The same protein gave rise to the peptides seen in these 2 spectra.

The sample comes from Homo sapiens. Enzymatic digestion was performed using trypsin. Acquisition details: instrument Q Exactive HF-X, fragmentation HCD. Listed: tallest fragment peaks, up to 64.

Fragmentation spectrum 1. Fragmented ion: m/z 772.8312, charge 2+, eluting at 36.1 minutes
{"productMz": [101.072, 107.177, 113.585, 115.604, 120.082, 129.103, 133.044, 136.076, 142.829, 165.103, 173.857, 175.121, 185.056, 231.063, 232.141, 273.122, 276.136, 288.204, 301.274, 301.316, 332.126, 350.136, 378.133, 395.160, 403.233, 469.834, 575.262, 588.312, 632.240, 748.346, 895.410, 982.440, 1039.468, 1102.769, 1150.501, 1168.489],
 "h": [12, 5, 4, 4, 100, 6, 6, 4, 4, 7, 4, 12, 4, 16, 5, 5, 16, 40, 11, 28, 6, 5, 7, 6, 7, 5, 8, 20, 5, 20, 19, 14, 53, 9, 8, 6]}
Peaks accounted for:
175.121 y1
288.204 y2
403.233 y3
588.312 y5
748.346 y6
895.410 y7
982.440 y8
1039.468 y9
231.063 b2
378.133 b3
1150.501 y10-NH3
575.262 y10-H2O²⁺
632.240 b6-H2O
350.136 a3
273.122 int. QGS
276.136 int. FQ
101.072 imm. Q
120.082 imm. F
133.044 imm. C(cam)
Possible identities:
#1 DDFQGSFC[Carbamidomethyl]GQDLR (high, 99%)

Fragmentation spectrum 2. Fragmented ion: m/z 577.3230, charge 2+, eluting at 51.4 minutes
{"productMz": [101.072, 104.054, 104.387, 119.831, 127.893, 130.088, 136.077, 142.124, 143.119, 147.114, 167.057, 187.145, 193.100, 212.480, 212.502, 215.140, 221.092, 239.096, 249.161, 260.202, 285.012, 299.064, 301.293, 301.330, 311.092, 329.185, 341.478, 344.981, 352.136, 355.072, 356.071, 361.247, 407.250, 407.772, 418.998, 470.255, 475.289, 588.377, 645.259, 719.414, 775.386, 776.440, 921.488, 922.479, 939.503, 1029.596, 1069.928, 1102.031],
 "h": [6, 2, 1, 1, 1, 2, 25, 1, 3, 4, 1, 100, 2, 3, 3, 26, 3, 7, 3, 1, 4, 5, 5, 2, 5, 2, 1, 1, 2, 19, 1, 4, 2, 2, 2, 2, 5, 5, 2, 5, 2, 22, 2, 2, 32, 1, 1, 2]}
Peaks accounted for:
147.114 y1
260.202 y2
361.247 y3
475.289 y4
588.377 y5
719.414 y6
776.440 y7
939.503 y8
470.255 y8²⁺
215.140 b2
130.088 y1-NH3
921.488 y8-H2O
922.479 y8-NH3
775.386 b7-H2O
187.145 a2
193.100 int. YG-CO
221.092 int. YG
329.185 int. LNT
352.136 int. YGM
104.054 imm. M
136.077 imm. Y
Possible identities:
#1 TLYGMLNTLK (high, 99%)

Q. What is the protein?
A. Chitinase-3-like protein 1 (CHI3L1, P36222).

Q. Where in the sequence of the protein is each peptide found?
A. TLYGMLNTLK (75-84), DDFQGSFCGQDLR (357-369).

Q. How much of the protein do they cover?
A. 6% coverage, from 23 of 383 residues.